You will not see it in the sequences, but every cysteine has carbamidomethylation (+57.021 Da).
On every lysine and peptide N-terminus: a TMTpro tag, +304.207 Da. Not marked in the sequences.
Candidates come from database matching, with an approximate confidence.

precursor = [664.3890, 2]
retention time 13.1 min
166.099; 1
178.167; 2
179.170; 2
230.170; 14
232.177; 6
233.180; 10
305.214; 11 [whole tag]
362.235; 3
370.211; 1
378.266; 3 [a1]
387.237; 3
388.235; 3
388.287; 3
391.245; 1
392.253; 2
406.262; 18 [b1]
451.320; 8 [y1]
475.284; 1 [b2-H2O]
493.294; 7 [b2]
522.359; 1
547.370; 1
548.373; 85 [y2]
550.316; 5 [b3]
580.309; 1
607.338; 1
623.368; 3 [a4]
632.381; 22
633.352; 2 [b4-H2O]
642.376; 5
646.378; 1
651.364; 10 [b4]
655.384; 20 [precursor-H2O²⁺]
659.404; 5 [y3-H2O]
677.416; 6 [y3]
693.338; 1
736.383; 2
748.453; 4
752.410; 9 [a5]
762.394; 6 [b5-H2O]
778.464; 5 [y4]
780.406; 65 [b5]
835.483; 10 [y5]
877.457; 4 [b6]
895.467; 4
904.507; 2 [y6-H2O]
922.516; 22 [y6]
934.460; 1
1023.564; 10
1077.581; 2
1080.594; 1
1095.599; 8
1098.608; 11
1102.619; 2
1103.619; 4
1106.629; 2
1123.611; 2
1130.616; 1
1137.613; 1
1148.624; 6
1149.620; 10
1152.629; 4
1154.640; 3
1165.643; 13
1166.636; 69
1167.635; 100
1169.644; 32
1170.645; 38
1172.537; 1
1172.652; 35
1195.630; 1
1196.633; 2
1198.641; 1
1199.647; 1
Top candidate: TSGTEPK
Probability correct: 0.99
Mods: only the fixed ones
Formula: C45[13C]14H100N10[15N]4O19
Calculated monoisotopic mass: 1326.7640 Da
Precursor error: -0.4 ppm
Intensity explained: 40%
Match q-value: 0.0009
Order taken from the database: none

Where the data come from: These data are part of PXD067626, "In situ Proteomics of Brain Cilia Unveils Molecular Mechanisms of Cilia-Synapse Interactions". Biological source: Mus musculus. Sample details: extract: streptavidin-enriched biotinylated proteins; fraction: fraction 4. Cleavage enzyme: trypsin. Fragmentation = HCD.